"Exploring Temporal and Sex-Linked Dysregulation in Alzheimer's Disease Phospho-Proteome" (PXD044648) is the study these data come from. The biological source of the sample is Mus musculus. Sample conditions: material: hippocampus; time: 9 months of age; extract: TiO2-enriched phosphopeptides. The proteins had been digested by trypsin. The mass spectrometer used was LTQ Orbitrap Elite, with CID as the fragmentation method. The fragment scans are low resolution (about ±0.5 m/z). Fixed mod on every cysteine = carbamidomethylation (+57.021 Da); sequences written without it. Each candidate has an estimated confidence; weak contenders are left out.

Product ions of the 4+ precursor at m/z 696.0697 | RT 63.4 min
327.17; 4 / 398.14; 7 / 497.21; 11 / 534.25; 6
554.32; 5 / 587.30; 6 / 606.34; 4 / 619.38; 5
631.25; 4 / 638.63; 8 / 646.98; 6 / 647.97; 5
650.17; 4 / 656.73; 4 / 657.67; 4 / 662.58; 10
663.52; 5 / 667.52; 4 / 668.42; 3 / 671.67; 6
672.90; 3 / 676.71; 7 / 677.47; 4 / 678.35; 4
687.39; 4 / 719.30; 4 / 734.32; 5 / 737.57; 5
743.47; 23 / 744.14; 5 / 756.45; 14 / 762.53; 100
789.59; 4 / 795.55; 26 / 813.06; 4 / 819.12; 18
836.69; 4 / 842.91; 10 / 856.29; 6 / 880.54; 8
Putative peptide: [+42.0106]-AAAAAVGPGLGSGPGDS[+79.9663]PEGPEADAPERR
Estimated probability: 85%
Modified residues: acetylation on the N-terminus and phosphorylation on S17; Elemental formula: C112H178N35O46P; Calculated mass: 2780.2403 Da; Share of listed intensity explained: 64%; Backbone bonds with an ion: 7 of 28; Protein match: Vacuolar protein sorting-associated protein 51 homolog (Vps51, Q3UVL4); Location: 2-30; Taxon: Mus musculus; Observed mass: 2780.250 Da
Fragment matches:
327.17; 4 b4 / 398.14; 7 b5 / 497.21; 11 b6 / 534.25; 6 n/a
554.32; 5 b7 / 587.30; 6 n/a / 606.34; 4 n/a / 619.38; 5 n/a
631.25; 4 n/a / 638.63; 8 n/a / 646.98; 6 n/a / 647.97; 5 n/a
650.17; 4 n/a / 656.73; 4 n/a / 657.67; 4 n/a / 662.58; 10 y12^2+
663.52; 5 n/a / 667.52; 4 n/a / 668.42; 3 n/a / 671.67; 6 n/a
672.90; 3 n/a / 676.71; 7 n/a / 677.47; 4 n/a / 678.35; 4 n/a
687.39; 4 n/a / 719.30; 4 n/a / 734.32; 5 n/a / 737.57; 5 n/a
743.47; 23 y6 / 744.14; 5 n/a / 756.45; 14 y23-H2O^3+ / 762.53; 100 y23^3+
789.59; 4 n/a / 795.55; 26 y24^3+ / 813.06; 4 n/a / 819.12; 18 y25^3+
836.69; 4 n/a / 842.91; 10 b19^2+ or y26^3+ / 856.29; 6 n/a / 880.54; 8 y16^2+